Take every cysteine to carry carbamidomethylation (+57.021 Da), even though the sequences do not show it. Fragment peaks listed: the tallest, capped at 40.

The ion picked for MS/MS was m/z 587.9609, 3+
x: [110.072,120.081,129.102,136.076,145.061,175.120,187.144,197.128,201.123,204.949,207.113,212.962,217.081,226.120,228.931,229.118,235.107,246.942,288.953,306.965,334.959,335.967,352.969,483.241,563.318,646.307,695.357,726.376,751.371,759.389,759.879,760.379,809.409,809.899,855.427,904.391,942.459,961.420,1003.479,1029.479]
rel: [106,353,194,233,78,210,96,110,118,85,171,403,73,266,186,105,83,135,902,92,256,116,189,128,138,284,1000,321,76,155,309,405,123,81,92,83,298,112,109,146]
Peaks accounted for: {"175.120": "y1+ +R", "483.241": "y4+ +GNH", "646.307": "y5+ +Y", "759.389": "y6+ +I", "695.357": "y11++", "759.879": "y12++ +E", "809.409": "y13++ +V", "145.061": "b2+ +GS", "1003.479": "b9+", "751.371": "y12-NH3++", "226.120": "b3-H2O+", "110.072": "immonium H", "136.076": "immonium Y", "760.379": "y12++ isotope"}
Rank 1: GSVEPDRYVIYGNHR
Confidence: very high, 99%
Modified residues: none; Molecular formula: C77H116N24O24; Monoisotopic mass: 1760.8594 Da; Error: +0.8 ppm; Share of listed intensity explained: 41%; Cleavages seen: 7 of 14; Protein's organism: Danio rerio; Precursor neutral mass: 1760.861 Da; Residues whose order the peaks leave open: G1-S2, P5-V9, G12-H14

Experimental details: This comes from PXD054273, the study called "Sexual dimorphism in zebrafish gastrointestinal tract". Species of origin: Danio rerio. The sample: material: gastrointestinal tract. The sample was digested using trypsin. Recorded with HCD fragmentation (instrument: Q Exactive HF).